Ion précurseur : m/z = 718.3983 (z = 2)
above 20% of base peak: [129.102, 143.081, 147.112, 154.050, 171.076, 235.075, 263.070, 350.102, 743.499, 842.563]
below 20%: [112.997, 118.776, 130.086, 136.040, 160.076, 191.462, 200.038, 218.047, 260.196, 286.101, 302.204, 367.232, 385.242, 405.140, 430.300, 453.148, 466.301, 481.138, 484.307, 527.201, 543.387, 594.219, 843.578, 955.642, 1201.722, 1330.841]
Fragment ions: 129.102 y1-H2O; 130.086 y1-NH3; 147.112 y1; 171.076 b2-CH4SO; 235.075 b2; 260.196 y2; 263.070 internal-M(+15.99)D; 286.101 b3-CH4SO; 350.102 b3; 385.242 internal-SILA; 430.300 y4; 453.148 a4; 481.138 b4; 543.387 y5; 594.219 b5; 743.499 y7; 842.563 y8; 955.642 y9; 1201.722 y11
Potential peptides:
- SM(+15.99)DMIVSILAVLK [almost certain, 99%]
Monoisotopic mass: 1434.7826 Da | Explained intensity: 65% | Neutral mass: 1434.782 Da

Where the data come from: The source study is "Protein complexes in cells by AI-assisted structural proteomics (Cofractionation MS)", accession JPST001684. The biological material was derived from Bacillus subtilis subsp. subtilis str. 168. Sample details: strain: 168. Proteolytic enzyme: trypsin. MS used: Q Exactive.